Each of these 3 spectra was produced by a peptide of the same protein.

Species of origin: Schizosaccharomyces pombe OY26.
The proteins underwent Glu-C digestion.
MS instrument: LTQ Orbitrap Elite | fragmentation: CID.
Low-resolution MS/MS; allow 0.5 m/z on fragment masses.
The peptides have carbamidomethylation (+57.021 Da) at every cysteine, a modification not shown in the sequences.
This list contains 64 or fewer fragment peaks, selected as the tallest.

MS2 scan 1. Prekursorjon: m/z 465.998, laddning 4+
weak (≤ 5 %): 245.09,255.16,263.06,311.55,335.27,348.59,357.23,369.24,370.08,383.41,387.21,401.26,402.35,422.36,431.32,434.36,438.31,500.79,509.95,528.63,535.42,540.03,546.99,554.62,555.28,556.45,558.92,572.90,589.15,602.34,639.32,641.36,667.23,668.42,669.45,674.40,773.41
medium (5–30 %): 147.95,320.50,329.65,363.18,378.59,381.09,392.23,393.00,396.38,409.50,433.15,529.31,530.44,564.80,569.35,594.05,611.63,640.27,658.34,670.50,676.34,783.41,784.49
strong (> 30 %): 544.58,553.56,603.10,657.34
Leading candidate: GIAHVSRPISSVQFHPE (very high)
Ions assigned: 553.56 is b11(2+), 544.58 is b11-H2O(2+), 603.10 is b12(2+), 657.34 is y5, 529.31 is y4, 594.05 is b12-H2O(2+), 658.34 is y5+i, 530.44 is y4+i, 378.59 is y6(2+), 329.65 is y5(2+), 147.95 is y1, 245.09 is y2

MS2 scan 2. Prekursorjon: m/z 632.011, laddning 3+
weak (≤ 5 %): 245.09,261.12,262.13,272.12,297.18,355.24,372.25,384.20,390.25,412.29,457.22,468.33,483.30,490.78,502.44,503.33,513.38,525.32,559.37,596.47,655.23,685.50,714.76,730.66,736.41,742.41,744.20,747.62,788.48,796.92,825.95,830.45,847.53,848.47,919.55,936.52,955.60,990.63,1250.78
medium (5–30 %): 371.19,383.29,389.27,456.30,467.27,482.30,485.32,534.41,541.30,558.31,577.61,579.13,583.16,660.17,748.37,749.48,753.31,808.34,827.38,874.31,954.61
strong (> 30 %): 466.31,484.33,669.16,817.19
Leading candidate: RILPKQPSFPTAPAQNE (very high)
Ions assigned: 669.16 is b12(2+), 817.19 is b15(2+), 383.29 is b3, 558.31 is y5, 753.31 is b14(2+), 660.17 is b12-H2O(2+), 874.31 is b16(2+), 583.16 is b10(2+) or b16(3+), 389.27 is b10(3+), 827.38 is y8, 534.41 is b9(2+), 541.30 is y5-NH3, 262.13 is y2, 736.41 is b6, 245.09 is y2-NH3, 355.24 is a3, 559.37 is y5+i, 384.20 is b3+i

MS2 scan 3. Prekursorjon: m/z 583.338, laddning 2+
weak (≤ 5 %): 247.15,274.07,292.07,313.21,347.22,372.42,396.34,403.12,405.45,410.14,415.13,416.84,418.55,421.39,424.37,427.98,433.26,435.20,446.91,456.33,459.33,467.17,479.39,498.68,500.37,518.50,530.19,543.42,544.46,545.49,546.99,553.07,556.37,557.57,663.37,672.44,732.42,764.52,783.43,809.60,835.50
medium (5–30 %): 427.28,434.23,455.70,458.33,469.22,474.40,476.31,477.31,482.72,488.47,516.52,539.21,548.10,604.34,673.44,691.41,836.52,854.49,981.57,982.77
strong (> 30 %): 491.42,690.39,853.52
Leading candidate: AIKYQKSRTA (very high)
Ions assigned: 491.42 is y8(2+), 853.52 is y7, 690.39 is y6, 854.49 is y7+i, 434.23 is y4, 548.10 is y9(2+), 476.31 is b4, 691.41 is y6+i, 981.57 is y8, 488.47 is b8(2+), 982.77 is y8+i, 458.33 is b4-H2O, 673.44 is y6-NH3, 427.28 is y7(2+), 604.34 is b5, 836.52 is y7-NH3, 477.31 is b4+i, 435.20 is y4+i, 347.22 is y3, 732.42 is b6, 313.21 is b3, 835.50 is y7-H2O, 672.44 is y6-H2O

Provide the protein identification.
Carbamoyl phosphate synthase arginine-specific small chain (arg5, O60060).

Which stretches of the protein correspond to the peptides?
RILPKQPSFPTAPAQNE (28-44), GIAHVSRPISSVQFHPE (371-387), AIKYQKSRTA (406-415).

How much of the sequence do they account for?
Out of 415 residues, 44; that is 11%.